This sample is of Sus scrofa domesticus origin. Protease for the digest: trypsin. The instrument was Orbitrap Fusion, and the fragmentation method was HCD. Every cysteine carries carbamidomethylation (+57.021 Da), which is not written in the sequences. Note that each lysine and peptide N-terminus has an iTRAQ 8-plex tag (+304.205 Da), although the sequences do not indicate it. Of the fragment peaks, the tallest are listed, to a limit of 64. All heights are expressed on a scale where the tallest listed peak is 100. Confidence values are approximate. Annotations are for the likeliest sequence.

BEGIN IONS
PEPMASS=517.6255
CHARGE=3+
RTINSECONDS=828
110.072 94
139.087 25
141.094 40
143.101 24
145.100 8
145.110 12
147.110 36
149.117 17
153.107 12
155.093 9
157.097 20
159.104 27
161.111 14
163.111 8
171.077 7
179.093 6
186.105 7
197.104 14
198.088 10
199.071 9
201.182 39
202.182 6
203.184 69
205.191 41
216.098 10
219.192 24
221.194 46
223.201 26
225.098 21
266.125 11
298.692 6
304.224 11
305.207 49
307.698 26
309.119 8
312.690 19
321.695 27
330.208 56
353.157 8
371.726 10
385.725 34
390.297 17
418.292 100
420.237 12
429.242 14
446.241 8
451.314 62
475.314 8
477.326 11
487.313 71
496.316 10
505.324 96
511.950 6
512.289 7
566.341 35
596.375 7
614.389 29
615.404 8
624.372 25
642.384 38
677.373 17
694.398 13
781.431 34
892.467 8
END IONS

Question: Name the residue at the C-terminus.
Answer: Residue: lysine (K).

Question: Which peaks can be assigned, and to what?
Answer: 451.31 y1 +K; 566.34 y2 +D; 694.40 y3 +Q; 781.43 y4 +S; 418.29 b1 +I; 505.32 b2 +S; 642.38 b3 +H; 321.70 b3^2+; 385.73 b4^2+ +Q; 429.24 b5^2+ +S; 677.37 y3-17; 892.47 y5-17; 446.24 y5-18^2+; 487.31 b2-18; 624.37 b3-18; 312.69 b3-18^2+; 420.24 b5-18^2+; 390.30 a1; 477.33 a2; 614.39 a3; 511.95 precursor-17^3+; 197.10 int. SH-28; 198.09 int. QS-18; 216.10 int. QS; 225.10 int. SH; 266.13 int. HQ; 353.16 int. SHQ; 110.07 imm H; 512.29 precursor-17^3+ isotope

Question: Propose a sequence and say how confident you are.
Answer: ISHQSQDK
Estimated confidence: near certain